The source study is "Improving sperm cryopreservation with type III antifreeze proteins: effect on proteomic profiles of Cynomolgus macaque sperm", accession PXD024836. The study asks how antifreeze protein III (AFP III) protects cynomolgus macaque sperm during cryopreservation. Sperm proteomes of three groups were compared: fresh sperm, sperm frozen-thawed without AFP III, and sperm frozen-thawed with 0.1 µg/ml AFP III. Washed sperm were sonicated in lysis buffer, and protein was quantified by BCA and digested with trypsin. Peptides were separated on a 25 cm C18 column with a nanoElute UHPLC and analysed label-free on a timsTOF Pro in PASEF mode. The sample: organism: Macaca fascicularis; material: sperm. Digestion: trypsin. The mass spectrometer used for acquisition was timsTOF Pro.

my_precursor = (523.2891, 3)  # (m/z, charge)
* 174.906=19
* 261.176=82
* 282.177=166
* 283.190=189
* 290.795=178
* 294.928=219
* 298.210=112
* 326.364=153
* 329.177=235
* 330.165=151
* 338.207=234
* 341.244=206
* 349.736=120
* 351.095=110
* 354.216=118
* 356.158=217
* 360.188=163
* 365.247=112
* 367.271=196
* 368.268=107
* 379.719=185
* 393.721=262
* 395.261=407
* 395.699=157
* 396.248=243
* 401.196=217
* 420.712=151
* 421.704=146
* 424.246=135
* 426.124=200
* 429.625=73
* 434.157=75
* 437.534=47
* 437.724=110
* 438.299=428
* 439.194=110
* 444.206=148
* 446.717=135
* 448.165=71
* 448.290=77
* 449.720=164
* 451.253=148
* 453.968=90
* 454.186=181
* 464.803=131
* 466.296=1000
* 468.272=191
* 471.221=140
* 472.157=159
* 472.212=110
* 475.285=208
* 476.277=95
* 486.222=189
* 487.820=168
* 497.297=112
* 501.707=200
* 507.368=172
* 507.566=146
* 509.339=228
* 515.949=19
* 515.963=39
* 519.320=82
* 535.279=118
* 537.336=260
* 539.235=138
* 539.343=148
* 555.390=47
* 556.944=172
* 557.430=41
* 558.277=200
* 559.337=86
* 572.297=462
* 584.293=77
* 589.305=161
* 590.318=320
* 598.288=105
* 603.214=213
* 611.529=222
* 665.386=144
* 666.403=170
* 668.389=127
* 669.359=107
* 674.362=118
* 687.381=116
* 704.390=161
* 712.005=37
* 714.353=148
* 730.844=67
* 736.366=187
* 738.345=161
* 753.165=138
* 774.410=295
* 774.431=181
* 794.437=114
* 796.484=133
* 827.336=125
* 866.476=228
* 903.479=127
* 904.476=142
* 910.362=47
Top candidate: PALLAAQEALDTLNK
How sure: near certain
Elemental formula: C69H118N18O23 | Monoisotopic mass: 1566.8617 Da | Error: -10.4 ppm | Bonds covered: 8 of 14 | Observed mass: 1566.845 Da
Interpreted peaks: 282.177 (b3), 298.210 (int ALL), 329.177 (int TLN), 330.165 (int LDT), 367.271 (a4), 395.261 (b4), 444.206 (int DTLN), 448.290 (b5-H2O), 466.296 (b5), 475.285 (y4), 509.339 (a6), 519.320 (b6-H2O), 537.336 (b6), 572.297 (y5-H2O), 590.318 (y5), 665.386 (b7), 774.431 (y7), 794.437 (b8), 903.479 (y8), 904.476 (y8 13C)